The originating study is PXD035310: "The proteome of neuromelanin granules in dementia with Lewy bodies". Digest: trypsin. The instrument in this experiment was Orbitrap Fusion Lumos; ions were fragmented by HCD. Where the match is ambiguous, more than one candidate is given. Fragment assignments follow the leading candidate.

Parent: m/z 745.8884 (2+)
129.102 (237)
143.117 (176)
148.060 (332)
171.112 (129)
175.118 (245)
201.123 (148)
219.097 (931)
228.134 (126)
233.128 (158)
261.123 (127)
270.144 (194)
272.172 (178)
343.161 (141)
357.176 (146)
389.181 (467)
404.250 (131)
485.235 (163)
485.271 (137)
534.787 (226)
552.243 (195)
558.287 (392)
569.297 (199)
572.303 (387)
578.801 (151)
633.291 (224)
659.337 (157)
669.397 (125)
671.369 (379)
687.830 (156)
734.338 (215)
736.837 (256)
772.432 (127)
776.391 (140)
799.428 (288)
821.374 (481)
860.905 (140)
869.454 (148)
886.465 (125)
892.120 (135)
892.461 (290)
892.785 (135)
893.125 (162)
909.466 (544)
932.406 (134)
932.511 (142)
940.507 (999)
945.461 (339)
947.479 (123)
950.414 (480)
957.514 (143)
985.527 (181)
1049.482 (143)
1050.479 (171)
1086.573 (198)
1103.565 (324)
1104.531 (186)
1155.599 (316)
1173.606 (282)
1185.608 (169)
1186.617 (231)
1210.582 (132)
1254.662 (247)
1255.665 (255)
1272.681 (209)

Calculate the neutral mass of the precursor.
That works out to 1489.762 Da: (m/z − 1.00728) × 2.

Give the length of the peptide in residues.
The peptide is 14 residues long.

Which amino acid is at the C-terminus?
Residue: glutamate (E).

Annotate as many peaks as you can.
148.06 y1, 219.10 y2, 572.30 b5, 671.37 b6, 799.43 b7, 886.47 b8, 985.53 b9, 1086.57 b10, 1173.61 b11, 1272.68 b12, 534.79 b10-H2O^2+, 1155.60 b11-H2O, 578.80 b11-NH3^2+, 1254.66 b12-H2O, 343.16 internal ENV, 1255.67 b12-H2O iso1

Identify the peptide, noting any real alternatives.
TKENVVQSVTSVAE
Probability correct: 0.99
Could also be: -

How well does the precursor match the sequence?
By calculation the m/z is 745.8885, which means an error of -0.1 ppm.